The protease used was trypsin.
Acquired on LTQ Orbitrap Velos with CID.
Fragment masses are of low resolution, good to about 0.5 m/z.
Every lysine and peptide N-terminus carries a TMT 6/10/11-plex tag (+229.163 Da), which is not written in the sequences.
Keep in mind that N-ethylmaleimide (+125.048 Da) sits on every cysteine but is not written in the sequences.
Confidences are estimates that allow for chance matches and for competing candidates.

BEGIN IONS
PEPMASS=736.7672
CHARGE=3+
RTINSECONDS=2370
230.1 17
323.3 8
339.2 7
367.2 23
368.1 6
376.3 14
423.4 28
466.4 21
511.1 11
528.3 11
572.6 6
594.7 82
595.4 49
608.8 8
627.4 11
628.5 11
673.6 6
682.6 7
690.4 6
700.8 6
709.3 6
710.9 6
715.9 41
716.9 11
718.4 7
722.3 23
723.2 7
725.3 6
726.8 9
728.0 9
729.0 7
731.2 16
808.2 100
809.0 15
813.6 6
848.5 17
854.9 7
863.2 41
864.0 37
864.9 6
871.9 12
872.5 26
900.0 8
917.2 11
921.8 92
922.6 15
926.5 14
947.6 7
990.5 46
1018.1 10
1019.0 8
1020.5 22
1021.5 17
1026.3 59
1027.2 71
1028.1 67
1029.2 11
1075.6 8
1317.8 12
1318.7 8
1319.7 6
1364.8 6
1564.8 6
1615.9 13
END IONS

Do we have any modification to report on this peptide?
Modifications to report: none.

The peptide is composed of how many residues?
Its length is 15 residues.

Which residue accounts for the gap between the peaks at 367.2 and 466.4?
The separation is 99.2, consistent with valine (V) at residue mass 99.1.

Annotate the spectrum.
m/z 376.3: y1+ +K
m/z 323.3: y3++ +LR
m/z 423.4: y5++ +AE
m/z 1075.6: y7+ +TE
m/z 594.7: y8++ +L
m/z 808.2: y12++
m/z 872.5: y13++ +Q
m/z 921.8: y14++ +V
m/z 367.2: b1+ +H
m/z 466.4: b2+ +V
m/z 1020.5: b7+
m/z 511.1: b7++
m/z 682.6: b10++ +LTE
m/z 917.2: b14++
m/z 627.4: y3-H2O+
m/z 863.2: y13-H2O++
m/z 339.2: a1+
m/z 368.1: b1+ 13C
m/z 1021.5: b7+ 13C

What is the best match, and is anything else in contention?
HVQPTLDLTEAELRK - high

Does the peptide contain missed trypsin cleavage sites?
Count: 1. Location: after R14.

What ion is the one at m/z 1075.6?
mz=1075.6; ion=y7+; description=the last 7 residues (TEAELRK), charge 1+